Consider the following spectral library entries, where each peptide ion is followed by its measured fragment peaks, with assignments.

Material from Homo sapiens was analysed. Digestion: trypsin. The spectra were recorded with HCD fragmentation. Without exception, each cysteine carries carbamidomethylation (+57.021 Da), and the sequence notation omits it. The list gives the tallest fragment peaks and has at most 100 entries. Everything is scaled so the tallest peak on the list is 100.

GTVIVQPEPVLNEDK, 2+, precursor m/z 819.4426
101.072   10 <Imm-Q>
102.056   5 <Imm-E>
104.054   4
110.072   5
120.081   11
129.103   8 <y1-H2O>
133.061   4
136.076   11
137.116   3
141.066   6 <b2-H2O>
147.113   6 <y1>
159.077   8 <b2>
169.134   6 <internal-PV-CO>
173.093   4
173.129   4 <internal-TV-CO>
183.113   4 <internal-TV-H2O>
184.134   7
185.127   5
185.165   18 <internal-VI-CO>
197.129   5 <internal-PV>
201.124   11 <internal-TV>
203.103   8
213.160   18 <internal-VI>
215.140   5
227.103   9 <internal-PE>
228.135   11 <internal-VQ>
229.118   4
231.098   13
240.135   89 <b3-H2O>
242.114   3
243.135   5
244.093   10 <internal-NE>
258.145   49 <b3>
262.141   5 <y2>
269.126   4
310.212   4 <internal-PVL>
313.153   4
314.174   4
329.218   4
339.204   10
341.219   5 <internal-IVQ>
343.234   18 <a4>
353.220   7 <b4-H2O>
357.214   13
368.194   5
369.174   4
371.230   44 <b4>
423.224   6 <internal-PEPV>
425.280   4
442.304   11 <a5>
452.288   11 <b5-H2O>
454.301   4
470.300   13 <b5>
481.281   7
482.266   4
499.289   5
505.226   14 <y4>
506.270   5
534.258   8
536.311   5 <internal-PEPVL>
553.294   4
575.794   7 <y10-H2O^2+>
580.344   6 <b6-H2O>
618.310   19 <y5>
622.336   4
638.323   19
668.323   6 <internal-PVLNED>
745.367   5
751.374   4
762.393   6
779.401   5
797.412   5 <y7-NH3>
814.431   41 <y7>
817.439   5
843.453   6
844.445   8
863.470   4
890.454   7
894.420   7
943.501   5
944.491   3
974.479   7
989.547   5
1004.480   3
1022.505   5
1023.500   8 <y9-NH3>
1035.522   5
1040.528   100 <y9>
1044.552   30
1104.545   11
1120.531   4
1150.578   10 <y10-H2O>
1151.563   36 <y10-NH3>
1155.587   9
1168.589   6 <y10>
1175.562   4
1182.619   4
1205.599   7
1267.656   19 <y11>
1271.675   8
Reliability: confident, 99%

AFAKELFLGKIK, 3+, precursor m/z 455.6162
110.072   4
120.081   100 <Imm-F>
129.103   61 <y1-H2O>
130.087   7 <y1-NH3>
136.076   12
147.113   10 <y1>
155.118   1
175.120   9
183.113   3
186.124   20 <internal-GK>
187.145   11
191.119   47 <a2>
195.114   1
197.166   11
199.182   6
200.140   13 <internal-AK>
207.114   6
215.140   4 <internal-EL-CO>
219.113   14 <b2>
225.160   2
231.152   1
233.166   7 <internal-LF-CO>
235.108   4
239.090   21
239.162   2
240.135   3 <internal-KE-H2O>
242.187   5 <y2-H2O>
243.134   2 <internal-EL>
249.161   2
250.989   1
258.145   1 <internal-KE>
260.198   17 <y2>
261.161   4 <internal-LF>
279.703   2 <y5^2+>
281.198   10
286.139   1
290.150   1 <b3>
299.179   1
299.209   20 <internal-LGK>
311.172   2
316.694   1
317.220   3
329.187   7
332.197   1
340.188   1
367.717   3
371.230   4 <internal-KEL>
372.193   3 <internal-ELF-H2O>
384.296   1
388.293   3 <y3>
390.206   4 <internal-ELF>
394.282   4
399.225   3
403.232   4
405.211   1
412.294   14 <internal-LGKI>
414.268   5
418.250   3 <b4>
423.171   1
427.304   4 <y4-H2O>
442.268   5 <internal-AKEL>
445.315   58 <y4>
458.239   3
464.971   1
465.958   1
476.253   3 <internal-FAKE>
500.284   14
518.297   6 <internal-KELF>
529.281   4 <b5-H2O>
538.351   3 <y9^2+>
540.389   1
547.291   7 <b5>
558.400   36 <y5>
561.341   4
571.325   5
573.869   3 <y10^2+>
574.366   3 <y10^2+ M+1>
589.338   9
621.355   1
631.384   1
632.378   3 <a6>
642.365   1 <b6-H2O>
647.402   1 <y11^2+>
660.374   22 <b6>
662.370   1
682.363   5
686.350   14
702.411   1
705.471   16 <y6>
736.404   2
783.484   3
789.434   1 <b7-H2O>
801.493   2
807.443   11 <b7>
818.556   9 <y7>
886.552   1
887.548   2
929.586   3 <y8-H2O>
930.577   3 <y8-NH3>
947.595   14 <y8>
Reliability: confident, 99%

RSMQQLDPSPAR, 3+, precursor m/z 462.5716
129.066   4
145.097   1
157.097   4 <internal-PS-CO>
157.109   1 <y1-H2O>
169.097   1 <internal-PA>
175.119   8 <y1>
185.092   4 <internal-PS>
197.129   3
225.124   2
229.117   5 <internal-LD>
238.126   2
240.098   5
244.140   3 <b2>
252.124   7 <b4^2+>
260.637   5
264.151   9 <y5^2+>
283.177   2
308.161   2
316.153   4 <b5^2+>
326.183   6 <y3-NH3>
339.166   2
340.151   2
341.671   1
343.209   16 <y3>
347.186   4 <a3>
350.185   2
357.175   2 <b3-H2O>
359.029   14
375.181   21 <b3>
392.208   6
429.088   7
430.241   10 <y4>
440.225   2
446.120   1
446.946   1
454.972   3
464.958   25
465.952   3
474.242   1
474.953   2
475.245   6 <a4>
486.217   1 <b4-NH3>
497.284   1
503.240   31 <b4>
509.284   6 <y5-H2O>
510.274   4
520.267   9
527.294   100 <y5>
587.809   1
603.304   10 <a5>
614.275   5 <b5-NH3>
631.298   38 <b5>
642.320   11 <y6>
652.307   1
655.390   2
682.342   1
699.364   1
710.336   2
716.389   4 <a6>
727.351   1 <b6-NH3>
744.378   3 <b6>
755.403   3 <y7>
842.381   2 <b7-NH3>
859.409   15 <b7>
Reliability: confident, 99%